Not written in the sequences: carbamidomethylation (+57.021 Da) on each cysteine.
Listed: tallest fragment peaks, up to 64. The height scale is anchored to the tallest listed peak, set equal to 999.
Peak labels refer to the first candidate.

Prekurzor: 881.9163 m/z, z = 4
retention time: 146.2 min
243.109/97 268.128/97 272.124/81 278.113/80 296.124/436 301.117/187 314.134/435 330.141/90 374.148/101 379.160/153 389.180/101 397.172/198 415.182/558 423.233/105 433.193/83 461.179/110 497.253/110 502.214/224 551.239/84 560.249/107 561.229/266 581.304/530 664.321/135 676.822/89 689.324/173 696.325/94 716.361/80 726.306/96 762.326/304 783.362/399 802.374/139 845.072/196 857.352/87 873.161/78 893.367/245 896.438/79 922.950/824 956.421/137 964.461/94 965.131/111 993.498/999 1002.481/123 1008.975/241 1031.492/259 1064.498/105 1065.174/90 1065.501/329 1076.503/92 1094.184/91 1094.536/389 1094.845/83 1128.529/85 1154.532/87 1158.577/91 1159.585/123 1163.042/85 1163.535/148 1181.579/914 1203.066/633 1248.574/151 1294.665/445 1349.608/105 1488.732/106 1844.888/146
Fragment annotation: 243.109 is internal NQ; 314.134 is b3-H2O; 330.141 is internal SNQ; 374.148 is internal NQM; 389.180 is internal PYQ; 415.182 is b4-H2O; 423.233 is y3; 433.193 is b4; 461.179 is internal SNQM; 497.253 is y9 2+; 502.214 is b5-H2O; 551.239 is internal PQMGH; 561.229 is internal PYQGD; 581.304 is y5; 664.321 is internal PQMGHL; 696.325 is y6; 716.361 is y13 2+; 762.326 is b7; 783.362 is y7; 802.374 is y22 3+; 845.072 is y23 3+; 893.367 is b8; 896.438 is y8; 922.950 is y17 2+; 964.461 is y26 3+; 993.498 is y9; 1002.481 is y27 3+; 1008.975 is y19 2+; 1031.492 is y28 3+; 1064.498 is y20-NH3 2+; 1065.174 is y29 3+; 1065.501 is y29 3+ iso1; 1094.184 is y30 3+; 1094.536 is y10; 1154.532 is y21 2+; 1163.535 is b21-H2O 2+; 1181.579 is y11; 1203.066 is y22 2+; 1294.665 is y12; 1488.732 is y14; 1844.888 is y17
Rank 1: [+42.0106]-TTSTSNQMVKPYQGDPQMGHLSTPISDSAFTR
Match confidence: confident, 99%
Runners-up: nothing close
Formula: C149H234N42O53S2
Calculated mass: 3523.6348 Da
Error: +0.4 ppm
Explained intensity: 78%
Bond coverage: 23 of 31
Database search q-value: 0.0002
Measured neutral mass: 3523.636 Da

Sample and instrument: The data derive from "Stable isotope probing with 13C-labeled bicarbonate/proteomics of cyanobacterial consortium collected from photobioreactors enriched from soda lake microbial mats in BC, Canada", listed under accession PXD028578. Origin (species): Phormidium sp. OSCR. Cell pellets lysed in SDT buffer with bead beating and heating; FASP tryptic digestion; nanoLC on 50 cm PepMap C18 column, 260 min gradient, Q Exactive Plus Orbitrap; 13C/12C of peptides by Calis-p. The enzyme used for digestion was trypsin. Fragmentation was carried out by HCD.